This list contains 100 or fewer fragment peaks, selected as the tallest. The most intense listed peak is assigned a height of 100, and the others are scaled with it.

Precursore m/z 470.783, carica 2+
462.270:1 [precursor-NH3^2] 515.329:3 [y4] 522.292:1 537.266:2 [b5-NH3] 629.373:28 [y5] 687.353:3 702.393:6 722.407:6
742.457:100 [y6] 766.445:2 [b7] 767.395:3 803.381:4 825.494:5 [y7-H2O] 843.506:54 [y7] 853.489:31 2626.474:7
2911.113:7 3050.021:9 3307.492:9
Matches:
#1 PTINQLVR, firm
PTMs: none; Chemical formula: C41H73N13O12; Bonds covered: 5 of 7; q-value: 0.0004; Source protein: Small ribosomal subunit protein uS12 (rpsL, Q18CF2); Taxon: Clostridioides difficile

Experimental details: Sample source (organism): Clostridioides difficile 630. Recorded for this sample: strain: 630; method: 15N metabolic labelling; ZIC-HILIC fractionation; nanoLC FT-ICR MS/MS. Proteolytic enzyme: trypsin.